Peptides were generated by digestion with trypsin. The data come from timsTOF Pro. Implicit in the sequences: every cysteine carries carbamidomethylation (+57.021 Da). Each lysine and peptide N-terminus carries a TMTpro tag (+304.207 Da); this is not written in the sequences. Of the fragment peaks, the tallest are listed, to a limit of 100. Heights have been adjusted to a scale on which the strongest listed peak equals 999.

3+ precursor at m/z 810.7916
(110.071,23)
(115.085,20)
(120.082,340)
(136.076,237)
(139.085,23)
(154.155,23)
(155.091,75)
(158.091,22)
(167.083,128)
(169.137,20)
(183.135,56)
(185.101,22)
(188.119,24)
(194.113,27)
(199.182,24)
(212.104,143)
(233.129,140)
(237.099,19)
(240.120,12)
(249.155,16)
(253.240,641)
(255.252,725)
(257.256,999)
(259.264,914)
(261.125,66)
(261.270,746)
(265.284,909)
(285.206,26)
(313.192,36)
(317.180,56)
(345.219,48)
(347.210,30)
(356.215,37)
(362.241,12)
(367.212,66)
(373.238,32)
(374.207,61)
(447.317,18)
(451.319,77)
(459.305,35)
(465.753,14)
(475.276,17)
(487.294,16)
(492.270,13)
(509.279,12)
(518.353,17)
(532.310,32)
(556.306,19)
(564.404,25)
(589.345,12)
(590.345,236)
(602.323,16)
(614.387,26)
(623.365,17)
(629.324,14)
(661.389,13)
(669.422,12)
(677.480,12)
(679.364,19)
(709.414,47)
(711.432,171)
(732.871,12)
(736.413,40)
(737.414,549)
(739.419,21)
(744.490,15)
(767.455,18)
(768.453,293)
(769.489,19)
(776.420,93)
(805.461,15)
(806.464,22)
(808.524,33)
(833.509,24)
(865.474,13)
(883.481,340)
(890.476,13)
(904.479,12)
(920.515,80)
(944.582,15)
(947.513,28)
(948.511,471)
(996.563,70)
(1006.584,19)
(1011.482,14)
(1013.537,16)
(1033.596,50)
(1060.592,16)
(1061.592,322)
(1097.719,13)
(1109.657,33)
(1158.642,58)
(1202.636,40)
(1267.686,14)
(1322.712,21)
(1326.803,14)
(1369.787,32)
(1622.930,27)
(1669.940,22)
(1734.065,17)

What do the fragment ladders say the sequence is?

The precursor ion (m/z 810.7916, charge 3+) has a neutral mass of 2429.353 Da.

y ladder, starting at 19.018 for water plus a proton, read from the C-terminus:
y1 451.319: +432.301 = K(+304.21)
y2 614.387: +163.068 = Y
y3 711.432: +97.045 = P
y4 768.453: +57.021 = G
y5 883.481: +115.028 = D
y6 996.563: +113.082 = L/I
y7 1109.657: +113.094 = L/I
y9 1369.787: +260.130 = a gap that could be L/I + M(+15.99), or P + Y
From: last y ion; to: whole peptide (MH+); difference: 1060.57 = a gap, not read here

Starting from a proton (1.007), the b series reads from the N-terminus:
b1 362.241: +361.234 = G with the terminal +304.21
b3 590.345: +228.104 = a gap that could be D + L/I, or E + V, or M + P, or N + N
b4 737.414: +147.069 = F
b6 948.511: +211.097 = a gap that could be N + P
b7 1061.592: +113.081 = L/I
b8 1158.642: +97.050 = P

Given the precursor mass, the b ion at 1158.642 and the y ion at 1109.657 break bonds that are 163.07 apart: Y

So far the sequence reads G[gap 228.104]F[gap 211.097]LPYLLDGPYK, with masses in place of the unread parts. L = Leu or Ile.

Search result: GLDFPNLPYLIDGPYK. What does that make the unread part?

- LD: calculated 228.111, observed 228.104
- PN: calculated 211.096, observed 211.097
Its calculated mass is 2429.349 Da, and the precursor gives 2429.353.

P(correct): 0.99
Peak labels: 451.319 (y1+) | 614.387 (y2+) | 711.432 (y3+) | 356.215 (y3++) | 768.453 (y4+) | 883.481 (y5+) | 996.563 (y6+) | 1109.657 (y7+) | 1369.787 (y9+) | 362.241 (b1+) | 590.345 (b3+) | 737.414 (b4+) | 948.511 (b6+) | 1061.592 (b7+) | 1158.642 (b8+) | 865.474 (y5-H2O+) | 447.317 (a2+) | 709.414 (a4+) | 920.515 (a6+) | 1033.596 (a7+) | 374.207 (int LPY) | 487.294 (int LPYL) | 120.082 (imm. F) | 136.076 (imm. Y)